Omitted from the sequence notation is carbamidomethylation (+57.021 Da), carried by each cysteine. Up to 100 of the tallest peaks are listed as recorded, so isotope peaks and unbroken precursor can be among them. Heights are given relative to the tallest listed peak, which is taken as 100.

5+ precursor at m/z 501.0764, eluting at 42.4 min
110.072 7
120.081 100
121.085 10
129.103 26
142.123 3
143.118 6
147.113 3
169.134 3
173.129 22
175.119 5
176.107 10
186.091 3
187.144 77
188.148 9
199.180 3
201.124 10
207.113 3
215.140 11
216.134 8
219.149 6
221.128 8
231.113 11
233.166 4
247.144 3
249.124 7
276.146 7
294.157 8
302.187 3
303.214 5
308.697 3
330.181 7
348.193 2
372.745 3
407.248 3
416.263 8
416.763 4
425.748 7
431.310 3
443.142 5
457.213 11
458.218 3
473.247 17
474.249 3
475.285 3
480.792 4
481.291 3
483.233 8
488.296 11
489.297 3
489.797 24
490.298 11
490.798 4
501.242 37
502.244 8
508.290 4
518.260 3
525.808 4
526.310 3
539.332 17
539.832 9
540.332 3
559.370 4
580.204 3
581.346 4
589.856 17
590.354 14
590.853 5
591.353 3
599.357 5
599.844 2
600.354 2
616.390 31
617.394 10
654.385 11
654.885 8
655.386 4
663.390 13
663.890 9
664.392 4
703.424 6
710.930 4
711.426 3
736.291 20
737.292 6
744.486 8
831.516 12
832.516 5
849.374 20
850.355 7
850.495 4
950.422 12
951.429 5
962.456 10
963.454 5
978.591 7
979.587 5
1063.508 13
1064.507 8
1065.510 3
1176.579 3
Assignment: TLGVHPDDDLLFTVFSKGQKRK, 99%
Formula: C113H181N31O33
Monoisotopic mass: 2500.3438 Da
Protein match: Plexin-A4 (PLXNA4, Q9HCM2)
Taxon: Homo sapiens
Precursor neutral mass: 2500.346 Da
Peak assignments: 120.081 [imm(F)], 187.144 [a(2)], 616.390 [y(5)], 129.103 [y(1)-H2O], 489.797 [y(8)^2], 173.129 [int TV-CO], 589.856 [y(10)^2], 539.332 [y(9)^2], 590.354 [y(10)^2 iso1], 1063.508 [b(10)], 663.390 [y(11)^2], 950.422 [b(9)], 831.516 [y(7)], 654.385 [y(11)-H2O^2], 490.298 [y(8)^2 iso1], 231.113 [int FT-H2O], 215.140 [b(2)], 121.085 [imm(F) iso1], 617.394 [y(5) iso1], 201.124 [int TV], 663.890 [y(11)^2 iso1], 539.832 [y(9)^2 iso1], 188.148 [a(2) iso1], 1064.507 [b(10) iso1], 744.486 [y(6)], 216.134 [int SK], 654.885 [y(11)-H2O^2 iso1], 416.263 [y(7)^2], 221.128 [int FT-CO], 294.157 [int GVH], 110.072 [imm(H)], 330.181 [int FTV-H2O], 249.124 [int FT], 978.591 [y(8)], 219.149 [int VF-CO], 590.853 [y(10)^2 iso2], 599.357 [y(5)-NH3], 979.587 [y(8) iso1], 951.429 [b(9) iso1], 832.516 [y(7) iso1], 443.142 [int PDDD], 303.214 [y(2)], 581.346 [y(10)-NH3^2], 416.763 [y(7)^2 iso1], 710.930 [y(12)-H2O^2], 664.392 [y(11)^2 iso2], 480.792 [y(8)-H2O^2], 655.386 [y(11)-H2O^2 iso2], 490.798 [y(8)^2 iso2], 508.290 [b(5)], 559.370 [y(4)], 1065.510 [b(10) iso2], 481.291 [y(8)-H2O^2 iso1], 540.332 [y(9)^2 iso2], 372.745 [y(6)^2], 431.310 [y(3)], 247.144 [int VF], 308.697 [y(5)^2], 711.426 [y(12)-H2O^2 iso1], 591.353 [y(10)^2 iso3], 147.113 [y(1)], 348.193 [int FTV]

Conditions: The sample under study is from Homo sapiens. Enzyme: trypsin. Fragmented by HCD.